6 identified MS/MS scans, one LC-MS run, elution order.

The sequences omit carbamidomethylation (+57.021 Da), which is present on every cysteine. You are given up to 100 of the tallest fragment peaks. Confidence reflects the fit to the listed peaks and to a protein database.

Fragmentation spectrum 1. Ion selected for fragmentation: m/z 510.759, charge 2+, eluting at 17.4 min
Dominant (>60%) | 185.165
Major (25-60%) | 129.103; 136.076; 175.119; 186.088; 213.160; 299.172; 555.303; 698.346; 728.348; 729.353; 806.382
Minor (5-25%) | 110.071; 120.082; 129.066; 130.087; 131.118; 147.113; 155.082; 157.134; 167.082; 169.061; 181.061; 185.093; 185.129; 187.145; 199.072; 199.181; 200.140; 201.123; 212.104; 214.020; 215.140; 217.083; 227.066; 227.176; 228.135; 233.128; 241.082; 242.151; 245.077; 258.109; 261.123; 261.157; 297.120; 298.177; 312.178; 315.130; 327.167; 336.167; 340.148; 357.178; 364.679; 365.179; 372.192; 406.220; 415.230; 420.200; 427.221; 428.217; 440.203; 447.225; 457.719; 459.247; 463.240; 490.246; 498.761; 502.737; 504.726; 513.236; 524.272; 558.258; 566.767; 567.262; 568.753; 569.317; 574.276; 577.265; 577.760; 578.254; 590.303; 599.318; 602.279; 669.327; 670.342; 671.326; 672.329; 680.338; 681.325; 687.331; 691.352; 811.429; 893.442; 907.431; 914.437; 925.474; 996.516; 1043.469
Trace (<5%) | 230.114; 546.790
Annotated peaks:
120.082 imm F
175.119 y1
187.145 a2
215.140 b2
590.303 y5
602.279 b6
681.325 b7-H2O
691.352 y6
806.382 y7
907.431 y8
First choice: ITDTNGPFR, probability 90%
Apparently also in the isolation window: EDLQEGQGPDFHR, 3+, precursor 509.90. Ions: b2 245.077, y2 312.178, y3 459.247, y4 574.276, y5 671.326, y6 728.348

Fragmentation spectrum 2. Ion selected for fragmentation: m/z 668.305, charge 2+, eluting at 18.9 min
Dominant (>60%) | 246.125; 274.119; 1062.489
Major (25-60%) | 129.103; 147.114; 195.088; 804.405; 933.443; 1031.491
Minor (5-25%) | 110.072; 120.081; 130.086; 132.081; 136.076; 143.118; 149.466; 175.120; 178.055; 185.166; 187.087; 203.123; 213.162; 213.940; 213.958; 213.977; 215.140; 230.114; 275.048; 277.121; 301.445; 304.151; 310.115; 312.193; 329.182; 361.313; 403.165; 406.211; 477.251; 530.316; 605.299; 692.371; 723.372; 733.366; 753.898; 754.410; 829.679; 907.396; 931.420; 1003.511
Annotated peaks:
129.103 y1-H2O
130.086 y1-NH3
147.114 y1
246.125 a2
274.119 b2
403.165 b3
406.211 y3
477.251 y4
605.299 y5
733.366 y6
804.405 y7
933.443 y8
1062.489 y9
First choice: SWEEAQQACVK, probability 99%

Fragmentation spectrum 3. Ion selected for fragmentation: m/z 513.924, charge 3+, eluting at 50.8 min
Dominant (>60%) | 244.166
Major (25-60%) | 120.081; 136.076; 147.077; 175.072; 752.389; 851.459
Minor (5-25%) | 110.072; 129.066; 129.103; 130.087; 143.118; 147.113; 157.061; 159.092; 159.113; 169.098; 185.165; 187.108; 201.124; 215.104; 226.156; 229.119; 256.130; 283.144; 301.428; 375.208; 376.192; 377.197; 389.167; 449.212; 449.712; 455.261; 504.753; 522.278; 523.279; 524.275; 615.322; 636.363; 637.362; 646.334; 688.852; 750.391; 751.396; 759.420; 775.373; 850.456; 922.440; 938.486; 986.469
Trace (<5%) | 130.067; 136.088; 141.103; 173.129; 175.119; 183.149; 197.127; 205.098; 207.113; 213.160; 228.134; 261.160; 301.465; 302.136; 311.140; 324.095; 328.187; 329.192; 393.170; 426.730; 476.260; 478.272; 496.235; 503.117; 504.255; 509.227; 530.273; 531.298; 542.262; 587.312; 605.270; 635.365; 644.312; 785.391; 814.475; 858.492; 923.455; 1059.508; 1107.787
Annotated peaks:
120.081 imm F
129.103 y1-H2O
130.087 y1-NH3
136.076 imm Y
147.113 y1
226.156 y2-H2O
228.134 y4++
244.166 y2
283.144 a2
311.140 b2
455.261 y4
615.322 y11++
688.852 y12++
First choice: YFGLFEGRDPNPK, probability 98%

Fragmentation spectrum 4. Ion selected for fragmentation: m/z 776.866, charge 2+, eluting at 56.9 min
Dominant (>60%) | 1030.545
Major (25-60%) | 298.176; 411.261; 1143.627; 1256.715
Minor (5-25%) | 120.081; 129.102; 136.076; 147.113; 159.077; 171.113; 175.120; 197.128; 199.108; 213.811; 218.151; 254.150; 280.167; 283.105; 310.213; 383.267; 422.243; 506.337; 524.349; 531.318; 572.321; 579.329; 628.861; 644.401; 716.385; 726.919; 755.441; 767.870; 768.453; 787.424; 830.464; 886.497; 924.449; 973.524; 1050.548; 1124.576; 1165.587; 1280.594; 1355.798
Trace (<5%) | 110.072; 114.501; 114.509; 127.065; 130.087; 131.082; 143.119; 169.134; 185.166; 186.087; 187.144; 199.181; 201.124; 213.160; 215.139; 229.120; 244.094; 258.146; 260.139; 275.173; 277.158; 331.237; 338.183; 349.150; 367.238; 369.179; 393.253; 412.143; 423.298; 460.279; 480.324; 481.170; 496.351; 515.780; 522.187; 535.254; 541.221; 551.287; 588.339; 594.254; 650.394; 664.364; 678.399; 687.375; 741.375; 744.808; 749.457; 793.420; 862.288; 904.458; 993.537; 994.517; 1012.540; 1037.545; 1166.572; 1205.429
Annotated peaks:
120.081 imm F
129.102 y1-H2O
130.087 y1-NH3
147.113 y1
186.087 b2
258.146 y2-NH3
275.173 y2
283.105 b3-NH3
412.143 b4-NH3
422.243 y3
551.287 y4
664.364 y5
767.870 prec-H2O++
793.420 y6
924.449 y7
1037.545 y8
1124.576 y9
First choice: QGNESIMEIEFQK, probability 90%
Apparently also in the isolation window: TPVLLGSVAHQIYR, 2+, precursor 777.44. Ions: y1 175.120, b2 199.108, b3 298.176, y2 338.183, b4 411.261, b5 524.349, y4 579.329, y5 716.385, y6 787.424, y7 886.497, y8 973.524, y9 1030.545, y11 1256.715, y12 1355.798

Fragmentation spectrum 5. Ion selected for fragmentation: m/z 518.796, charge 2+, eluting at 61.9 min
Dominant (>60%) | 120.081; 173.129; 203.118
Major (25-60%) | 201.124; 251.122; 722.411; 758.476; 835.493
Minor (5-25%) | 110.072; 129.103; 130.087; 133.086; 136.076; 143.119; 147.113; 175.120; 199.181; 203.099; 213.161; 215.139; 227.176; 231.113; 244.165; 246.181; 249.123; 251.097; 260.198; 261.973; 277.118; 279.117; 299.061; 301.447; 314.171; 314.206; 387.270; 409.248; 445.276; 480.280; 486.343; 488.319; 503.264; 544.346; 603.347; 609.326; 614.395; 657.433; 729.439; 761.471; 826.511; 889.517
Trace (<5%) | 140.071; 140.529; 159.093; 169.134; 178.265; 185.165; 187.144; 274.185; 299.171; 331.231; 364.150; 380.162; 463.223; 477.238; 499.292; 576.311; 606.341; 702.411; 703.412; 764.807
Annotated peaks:
120.081 imm F
129.103 y1-H2O
130.087 y1-NH3
147.113 y1
251.122 a2
260.198 y2
279.117 b2
299.171 int. NAL
314.206 y3-NH3
331.231 y3
380.162 b3
445.276 y4
544.346 y5
657.433 y6
758.476 y7
889.517 y8
First choice: FMTLVNALK, probability 99%
Apparently also in the isolation window: SLLLEAYVK, 2+, precursor 518.31. Ions: b2 201.124, y2 246.181, y3 409.248, y4 480.280, y5 609.326, y6 722.411, y7 835.493

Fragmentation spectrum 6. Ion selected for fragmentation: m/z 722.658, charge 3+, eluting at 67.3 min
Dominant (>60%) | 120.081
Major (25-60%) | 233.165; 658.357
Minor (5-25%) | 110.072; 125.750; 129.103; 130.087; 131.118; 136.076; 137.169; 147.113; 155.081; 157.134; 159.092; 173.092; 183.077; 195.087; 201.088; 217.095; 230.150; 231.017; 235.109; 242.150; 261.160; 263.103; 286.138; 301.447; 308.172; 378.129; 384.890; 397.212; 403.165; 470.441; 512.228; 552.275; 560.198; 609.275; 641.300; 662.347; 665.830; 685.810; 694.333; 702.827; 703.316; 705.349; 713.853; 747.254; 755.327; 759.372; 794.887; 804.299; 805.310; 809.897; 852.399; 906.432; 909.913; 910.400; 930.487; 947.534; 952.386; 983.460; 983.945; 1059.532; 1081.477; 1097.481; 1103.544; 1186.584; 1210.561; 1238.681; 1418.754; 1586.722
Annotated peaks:
110.072 imm H
120.081 imm F
129.103 y1-H2O
130.087 y1-NH3
136.076 imm Y
147.113 y1
173.092 a2
183.077 b2-H2O
201.088 b2
242.150 int. AIG
308.172 int. IGH
378.129 int. FDD
397.212 y3
560.198 b5-H2O
702.827 y12++
755.327 y6
759.372 y13++
794.887 y14++
852.399 y15++
909.913 y16++
983.460 y17++
1097.481 y9
1210.561 y10
First choice: EAFDDAIGHLDNLNEDSYK, probability 99%

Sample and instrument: The specimen is from Danio rerio. Experimental condition: material: gastrointestinal tract. Digestion enzyme: trypsin. MS/MS on Q Exactive HF, fragmentation by HCD.